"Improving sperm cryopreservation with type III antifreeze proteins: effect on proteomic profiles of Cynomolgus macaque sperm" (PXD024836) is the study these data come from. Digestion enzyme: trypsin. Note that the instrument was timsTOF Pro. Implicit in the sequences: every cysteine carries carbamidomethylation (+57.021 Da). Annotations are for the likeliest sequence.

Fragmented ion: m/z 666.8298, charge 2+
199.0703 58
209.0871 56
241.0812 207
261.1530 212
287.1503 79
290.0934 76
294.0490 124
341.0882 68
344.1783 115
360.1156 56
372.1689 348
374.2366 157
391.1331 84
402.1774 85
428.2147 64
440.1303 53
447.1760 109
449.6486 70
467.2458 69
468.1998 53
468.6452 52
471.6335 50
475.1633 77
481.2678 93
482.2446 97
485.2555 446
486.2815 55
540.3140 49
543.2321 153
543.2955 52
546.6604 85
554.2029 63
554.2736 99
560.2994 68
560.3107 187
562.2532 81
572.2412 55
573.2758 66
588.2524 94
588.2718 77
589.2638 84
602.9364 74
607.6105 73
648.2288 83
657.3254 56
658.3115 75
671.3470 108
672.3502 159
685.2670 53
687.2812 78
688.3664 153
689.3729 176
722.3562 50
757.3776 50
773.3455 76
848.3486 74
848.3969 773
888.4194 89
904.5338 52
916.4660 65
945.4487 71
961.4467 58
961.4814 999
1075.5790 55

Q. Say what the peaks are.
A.
261.1530	y2 +NK
374.2366	y3 +L
560.3107	y4 +W
688.3664	y5 +Q
848.3969	y6 +C
961.4814	y7 +L
372.1689	b3 +[Acetyl]-SEI
485.2555	b4 +L
773.3455	b6 +CQ
543.2955	y4-NH3
671.3470	y5-NH3
241.0812	b2-H2O
467.2458	b4-H2O
344.1783	a3
658.3115	precursor-NH3^2+
402.1774	internal-LCQ
588.2524	internal-LCQW

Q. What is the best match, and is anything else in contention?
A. [Acetyl]-SEILCQWLNK
Conf.: confident, 99%
Not ruled out: -

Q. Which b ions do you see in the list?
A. b3, b4 and b6.

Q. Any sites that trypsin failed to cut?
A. Count: 0.

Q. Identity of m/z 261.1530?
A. At m/z 261.1530 the ion is y2, which denotes the last 2 residues (NK), charge 1+.

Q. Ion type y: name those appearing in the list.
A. y2, y3, y4, y5, y6 and y7.